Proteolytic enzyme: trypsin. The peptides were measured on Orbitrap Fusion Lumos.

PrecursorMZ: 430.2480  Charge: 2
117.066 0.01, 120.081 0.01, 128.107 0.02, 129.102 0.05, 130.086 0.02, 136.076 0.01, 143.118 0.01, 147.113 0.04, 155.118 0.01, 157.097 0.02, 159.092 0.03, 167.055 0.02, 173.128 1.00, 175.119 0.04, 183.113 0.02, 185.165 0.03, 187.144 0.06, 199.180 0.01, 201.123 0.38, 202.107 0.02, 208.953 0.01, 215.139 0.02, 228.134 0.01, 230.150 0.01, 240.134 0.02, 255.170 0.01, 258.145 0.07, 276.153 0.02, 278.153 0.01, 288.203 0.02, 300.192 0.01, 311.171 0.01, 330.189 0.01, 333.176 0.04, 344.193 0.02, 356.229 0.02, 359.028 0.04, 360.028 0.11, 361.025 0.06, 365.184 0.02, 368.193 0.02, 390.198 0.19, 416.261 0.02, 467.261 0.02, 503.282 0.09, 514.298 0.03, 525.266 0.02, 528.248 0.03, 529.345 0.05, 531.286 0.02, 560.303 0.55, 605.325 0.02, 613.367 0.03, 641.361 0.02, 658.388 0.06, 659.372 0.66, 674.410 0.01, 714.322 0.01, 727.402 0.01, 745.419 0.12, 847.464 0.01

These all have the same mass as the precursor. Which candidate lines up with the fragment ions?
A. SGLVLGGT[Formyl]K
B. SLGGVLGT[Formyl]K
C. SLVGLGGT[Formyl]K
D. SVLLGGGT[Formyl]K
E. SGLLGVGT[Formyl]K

C. Matched fragment ions of the b and y series: 6 for A, 7 for B, 10 for C, 6 for D and 4 for E.

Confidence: 90%
Ion assignments: 147.113 -> y1, 276.153 -> y2, 333.176 -> y3, 390.198 -> y4, 503.282 -> y5, 560.303 -> y6, 659.372 -> y7, 330.189 -> y7^2+, 201.123 -> b2, 300.192 -> b3, 129.102 -> y1-H2O, 130.086 -> y1-NH3, 258.145 -> y2-H2O, 641.361 -> y7-H2O, 183.113 -> b2-H2O, 173.128 -> a2, 157.097 -> internal VG, 228.134 -> internal GLG